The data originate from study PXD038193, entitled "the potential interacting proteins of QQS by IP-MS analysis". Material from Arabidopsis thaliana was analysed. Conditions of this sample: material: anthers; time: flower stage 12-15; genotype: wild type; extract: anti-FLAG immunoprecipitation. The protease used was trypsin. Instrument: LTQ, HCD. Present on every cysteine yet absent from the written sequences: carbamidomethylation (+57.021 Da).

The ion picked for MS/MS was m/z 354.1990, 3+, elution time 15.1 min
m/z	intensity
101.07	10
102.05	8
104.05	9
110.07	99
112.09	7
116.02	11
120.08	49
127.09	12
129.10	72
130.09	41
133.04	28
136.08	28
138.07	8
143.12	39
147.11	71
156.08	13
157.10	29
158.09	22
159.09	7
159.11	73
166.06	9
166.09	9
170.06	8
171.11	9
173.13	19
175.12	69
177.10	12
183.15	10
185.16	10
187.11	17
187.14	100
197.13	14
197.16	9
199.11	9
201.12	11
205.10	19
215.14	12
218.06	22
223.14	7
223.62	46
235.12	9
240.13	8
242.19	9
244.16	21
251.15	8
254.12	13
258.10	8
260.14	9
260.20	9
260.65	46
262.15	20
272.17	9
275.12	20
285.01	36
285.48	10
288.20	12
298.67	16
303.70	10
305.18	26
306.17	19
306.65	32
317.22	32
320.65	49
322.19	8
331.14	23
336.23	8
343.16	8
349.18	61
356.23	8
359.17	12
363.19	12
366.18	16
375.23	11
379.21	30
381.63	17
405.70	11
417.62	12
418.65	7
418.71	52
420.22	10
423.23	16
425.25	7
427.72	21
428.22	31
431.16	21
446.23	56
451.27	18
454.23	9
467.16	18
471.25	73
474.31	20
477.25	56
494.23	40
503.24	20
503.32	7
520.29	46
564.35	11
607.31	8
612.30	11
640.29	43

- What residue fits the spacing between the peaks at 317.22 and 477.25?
  The spacing comes out at 160.03. That corresponds to cysteine (C) with carbamidomethylation, residue mass 160.03.

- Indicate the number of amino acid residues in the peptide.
  Residues: 9.

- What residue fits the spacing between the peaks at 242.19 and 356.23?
  The residue mass of asparagine (N) is 114.04, which matches the gap of 114.04.

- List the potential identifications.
  KINDLCGIK, 0.99

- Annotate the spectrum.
  147.11 (y1), 260.20 (y2), 317.22 (y3), 159.11 (y3 2+), 477.25 (y4), 242.19 (b2), 356.23 (b3), 471.25 (b4), 129.10 (y1-H2O), 130.09 (y1-NH3), 454.23 (b4-NH3), 133.04 (C(cam) immonium)